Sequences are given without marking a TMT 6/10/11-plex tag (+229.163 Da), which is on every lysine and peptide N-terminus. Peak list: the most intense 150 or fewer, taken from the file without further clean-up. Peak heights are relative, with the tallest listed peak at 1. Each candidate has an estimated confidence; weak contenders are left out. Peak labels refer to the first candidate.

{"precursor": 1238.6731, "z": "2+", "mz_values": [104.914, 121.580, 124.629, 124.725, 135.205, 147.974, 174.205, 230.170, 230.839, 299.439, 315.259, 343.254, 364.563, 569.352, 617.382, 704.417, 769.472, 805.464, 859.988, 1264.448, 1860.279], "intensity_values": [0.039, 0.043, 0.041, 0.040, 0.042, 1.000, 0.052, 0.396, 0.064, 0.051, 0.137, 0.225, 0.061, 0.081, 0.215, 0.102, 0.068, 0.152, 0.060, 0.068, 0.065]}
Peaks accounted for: 230.17 intact tag, 315.26 a1, 343.25 b1, 569.35 b3, 617.38 y4, 704.42 y5, 769.47 b5, 805.46 y6
Top hit: IPEISIQDM(ox)TAQVTSPSGK 90%
Modifications: oxidation on M9
Formula: C101[13C]8H184N24[15N]2O36S
Matched intensity: 46%
Backbone bonds with an ion: 6 of 18
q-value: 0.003
Stretches of unproven order: P2-E3, I4-S5, I6-V13, P16-K19

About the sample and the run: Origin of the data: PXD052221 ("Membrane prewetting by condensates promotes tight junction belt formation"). The sample under study is from Canis lupus familiaris. The sample: strain: MDCK-II. Digested with trypsin. The instrument was Orbitrap Fusion Lumos.